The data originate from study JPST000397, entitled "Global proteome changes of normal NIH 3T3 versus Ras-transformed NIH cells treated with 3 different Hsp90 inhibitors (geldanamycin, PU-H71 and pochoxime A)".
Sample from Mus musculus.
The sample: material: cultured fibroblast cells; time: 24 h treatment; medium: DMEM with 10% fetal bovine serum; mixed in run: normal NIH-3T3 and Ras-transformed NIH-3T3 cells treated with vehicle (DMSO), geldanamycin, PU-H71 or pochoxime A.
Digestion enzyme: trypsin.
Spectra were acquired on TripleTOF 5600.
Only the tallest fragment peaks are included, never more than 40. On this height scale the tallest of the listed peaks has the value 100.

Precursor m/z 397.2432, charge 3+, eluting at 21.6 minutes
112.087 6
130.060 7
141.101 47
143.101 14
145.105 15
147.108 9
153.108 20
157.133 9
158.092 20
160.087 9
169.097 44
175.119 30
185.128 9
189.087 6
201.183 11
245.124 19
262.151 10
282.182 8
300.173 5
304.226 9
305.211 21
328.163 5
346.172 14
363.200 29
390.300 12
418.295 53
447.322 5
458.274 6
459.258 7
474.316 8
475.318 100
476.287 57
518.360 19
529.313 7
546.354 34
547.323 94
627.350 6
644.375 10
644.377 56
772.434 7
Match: [iTRAQ8plex]-LGAPALTSR
Estimated probability: 99%
Runners-up: -
PTMs: an iTRAQ 8-plex tag on the N-terminus
Molecular formula: C45[13C]7H92N15[15N]O15
Calculated mass: 1188.7133 Da
Share of listed intensity explained: 80%
Backbone bonds with an ion: 8 of 8
Organism: Mus musculus
Precursor neutral mass: 1188.708 Da
Peak labels:
112.087 6 Imm-R-NH3
130.060 7 ?
141.101 47 internal AP-CO
143.101 14 ?
145.105 15 ?
147.108 9 ?
153.108 20 ?
157.133 9 internal AL-CO
158.092 20 y1-NH3
160.087 9 ?
169.097 44 internal AP
175.119 30 y1
185.128 9 internal AL
189.087 6 internal TS
201.183 11 ?
245.124 19 y2-NH3
262.151 10 y2
282.182 8 internal PAL
300.173 5 ?
304.226 9 ?
305.211 21 tag ion
328.163 5 ?
346.172 14 y3-NH3
363.200 29 y3
390.300 12 a1
418.295 53 b1
447.322 5 a2
458.274 6 y4-H2O
459.258 7 y4-NH3
474.316 8 ?
475.318 100 b2
476.287 57 y4
518.360 19 a3
529.313 7 y5-H2O
546.354 34 b3
547.323 94 y5
627.350 6 y6-NH3
644.375 10 y6
644.377 56 ?
772.434 7 y8